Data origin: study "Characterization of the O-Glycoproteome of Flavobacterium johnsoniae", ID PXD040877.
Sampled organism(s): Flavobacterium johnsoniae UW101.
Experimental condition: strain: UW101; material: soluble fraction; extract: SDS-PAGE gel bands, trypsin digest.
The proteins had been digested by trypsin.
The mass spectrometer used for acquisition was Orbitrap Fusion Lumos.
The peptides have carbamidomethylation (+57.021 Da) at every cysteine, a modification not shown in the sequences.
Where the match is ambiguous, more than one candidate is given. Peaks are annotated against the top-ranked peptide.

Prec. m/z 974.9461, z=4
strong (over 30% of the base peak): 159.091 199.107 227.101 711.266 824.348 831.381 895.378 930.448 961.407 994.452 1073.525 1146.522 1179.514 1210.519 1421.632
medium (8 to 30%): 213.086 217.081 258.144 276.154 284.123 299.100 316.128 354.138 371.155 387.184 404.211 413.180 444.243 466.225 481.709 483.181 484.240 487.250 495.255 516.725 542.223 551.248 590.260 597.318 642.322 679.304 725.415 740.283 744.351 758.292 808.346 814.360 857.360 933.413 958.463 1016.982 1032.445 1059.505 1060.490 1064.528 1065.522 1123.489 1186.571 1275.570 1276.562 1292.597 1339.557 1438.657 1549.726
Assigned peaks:
- y2, 276.154
- y3, 404.211
- y4, 551.248
- y5, 679.304
- y6, 808.346
- y7, 895.378
- y8, 994.452
- y9, 1123.489
- y10, 1210.519
- y11, 1339.557
- b2, 217.081
- b3, 354.138
- b4, 483.181
- b6, 711.266
- b7, 824.348
- b8, 961.407
- b9, 1032.445
- b9^2, 516.725
- b10, 1179.514
- b10^2, 590.260
- b11, 1292.597
- b12, 1421.632
- b13, 1549.726
- b18^2, 1016.982
- b19^2, 1073.525
- b21^2, 1186.571
- y2-H2O, 258.144
- y3-NH3, 387.184
- y4-CH4SO, 487.250
- y6-CH4SO, 744.351
- y7-CH4SO, 831.381
- y8-CH4SO, 930.448
- y10-CH4SO, 1146.522
- b11-NH3, 1275.570
- b19-H2O^2, 1064.528
- a8, 933.413
- int. PE-CO, 199.107
- int. PD, 213.086
- int. PE, 227.101
- int. PDA, 284.123
- int. EW, 316.128
- int. PDAS, 371.155
- int. PEW, 413.180
- int. PDASL, 484.240
- int. PEWE, 542.223
- int. PDASLL, 597.318
- int. PEWESE, 758.292
- immonium W, 159.091
- b11-NH3+i, 1276.562
Best candidate: TDHENNIHAFIEKPDASLLPEWESEVSEQM(ox)QEK (very strong)
Monoisotopic mass: 3895.7847 Da
Precursor error: -7.5 ppm
Share of listed intensity explained: 85%
Cleavages seen: 24 of 32
Protein: Glucose-1-phosphate adenylyltransferase (Fjoh_2743, A5FG97)
Residues: 170-202
Protein's organism: Flavobacterium johnsoniae
Neutral mass: 3895.755 Da